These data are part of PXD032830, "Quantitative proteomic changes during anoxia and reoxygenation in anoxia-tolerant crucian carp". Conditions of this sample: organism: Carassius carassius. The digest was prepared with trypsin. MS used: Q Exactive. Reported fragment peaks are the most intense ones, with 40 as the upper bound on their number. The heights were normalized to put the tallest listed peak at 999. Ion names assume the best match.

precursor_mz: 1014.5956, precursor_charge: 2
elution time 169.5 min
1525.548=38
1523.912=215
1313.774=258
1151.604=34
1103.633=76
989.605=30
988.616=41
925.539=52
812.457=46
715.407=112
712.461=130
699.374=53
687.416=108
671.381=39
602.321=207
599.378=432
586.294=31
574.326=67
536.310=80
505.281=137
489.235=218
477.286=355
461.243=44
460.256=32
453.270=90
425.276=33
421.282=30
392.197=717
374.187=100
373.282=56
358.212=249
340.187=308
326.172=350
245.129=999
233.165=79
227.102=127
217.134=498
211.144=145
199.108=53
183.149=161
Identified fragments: 373.282 is y3 +LLK, 599.378 is y5 +PE, 712.461 is y6 +L, 988.616 is y8 +YI, 1103.633 is y9 +D, 1313.774 is y11 +PL, 1523.912 is y13 +PL, 245.129 is b2 +FP, 392.197 is b3 +F, 505.281 is b4 +I, 374.187 is b3-18, 217.134 is a2, 477.286 is a4, 183.149 is int. IP-28, 199.108 is int. PE-28, 211.144 is int. IP, 227.102 is int. PE, 326.172 is int. PLD, 340.187 is int. LPE, 358.212 is int. PFI, 421.282 is int. IPLP, 453.270 is int. ILPE, 489.235 is int. PLDY, 536.310 is int. PLPLD, 602.321 is int. PLDYI, 699.374 is int. PLPLDY, 715.407 is int. PLDYIL
Peptide: FPFIPLPLDYILPELLK
Assignment confidence: 99%
Mods: none
Elemental formula: C104H158N18O23
Calculated mass: 2027.1747 Da
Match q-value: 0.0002
Measured neutral mass: 2027.177 Da
Order not fixed by the main ion series: F1-P2, P5-L6, P7-L8, Y10-I11, P13-E14, L15-K17